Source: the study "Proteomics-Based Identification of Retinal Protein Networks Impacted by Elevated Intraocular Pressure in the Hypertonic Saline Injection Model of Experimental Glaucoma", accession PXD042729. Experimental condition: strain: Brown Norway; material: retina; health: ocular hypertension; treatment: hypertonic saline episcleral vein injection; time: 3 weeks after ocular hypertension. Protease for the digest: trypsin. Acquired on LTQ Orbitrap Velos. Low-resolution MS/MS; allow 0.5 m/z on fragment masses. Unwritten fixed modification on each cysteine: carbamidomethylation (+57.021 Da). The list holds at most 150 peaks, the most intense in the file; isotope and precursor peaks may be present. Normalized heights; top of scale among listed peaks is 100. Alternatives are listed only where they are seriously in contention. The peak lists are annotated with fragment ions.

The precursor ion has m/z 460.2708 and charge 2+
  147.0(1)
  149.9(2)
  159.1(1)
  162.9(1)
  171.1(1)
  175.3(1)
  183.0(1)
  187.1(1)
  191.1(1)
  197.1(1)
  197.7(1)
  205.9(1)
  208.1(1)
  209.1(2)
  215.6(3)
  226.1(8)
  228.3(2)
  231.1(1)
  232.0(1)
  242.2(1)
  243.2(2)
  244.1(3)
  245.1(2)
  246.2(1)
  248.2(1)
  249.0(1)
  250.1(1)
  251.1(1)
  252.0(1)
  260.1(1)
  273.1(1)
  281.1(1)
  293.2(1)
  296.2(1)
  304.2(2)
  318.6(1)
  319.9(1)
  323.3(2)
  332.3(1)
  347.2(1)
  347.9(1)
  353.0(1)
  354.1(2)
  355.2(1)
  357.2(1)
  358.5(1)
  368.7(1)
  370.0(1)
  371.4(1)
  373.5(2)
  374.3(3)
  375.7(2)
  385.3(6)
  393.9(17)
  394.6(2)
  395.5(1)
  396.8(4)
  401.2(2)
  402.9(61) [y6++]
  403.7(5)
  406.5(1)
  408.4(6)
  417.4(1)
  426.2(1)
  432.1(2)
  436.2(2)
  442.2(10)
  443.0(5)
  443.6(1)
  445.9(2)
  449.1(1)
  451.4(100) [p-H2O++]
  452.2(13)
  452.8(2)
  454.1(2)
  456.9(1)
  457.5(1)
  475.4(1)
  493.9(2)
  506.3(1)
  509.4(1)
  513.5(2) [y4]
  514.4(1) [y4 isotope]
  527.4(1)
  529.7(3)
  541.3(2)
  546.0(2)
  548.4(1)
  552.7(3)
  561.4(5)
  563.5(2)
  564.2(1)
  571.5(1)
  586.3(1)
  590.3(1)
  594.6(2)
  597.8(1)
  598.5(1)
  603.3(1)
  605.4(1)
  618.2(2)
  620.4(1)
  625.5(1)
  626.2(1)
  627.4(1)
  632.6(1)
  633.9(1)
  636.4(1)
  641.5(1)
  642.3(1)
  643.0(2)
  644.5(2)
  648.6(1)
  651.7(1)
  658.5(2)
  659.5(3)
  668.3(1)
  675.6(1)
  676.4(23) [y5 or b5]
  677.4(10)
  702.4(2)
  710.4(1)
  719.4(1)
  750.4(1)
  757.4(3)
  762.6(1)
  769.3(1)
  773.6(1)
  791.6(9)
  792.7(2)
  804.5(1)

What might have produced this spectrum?
DKYRLPK
Confidence: very high

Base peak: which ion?
m/z 451.4 is due to p-H2O++, that is, the whole peptide after loss of water.

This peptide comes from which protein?
Complexin 4 (Cplx4, D3ZM85), residues 79 to 85 (not unique: other genes encoding it, 2).

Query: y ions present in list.
y4 and y6.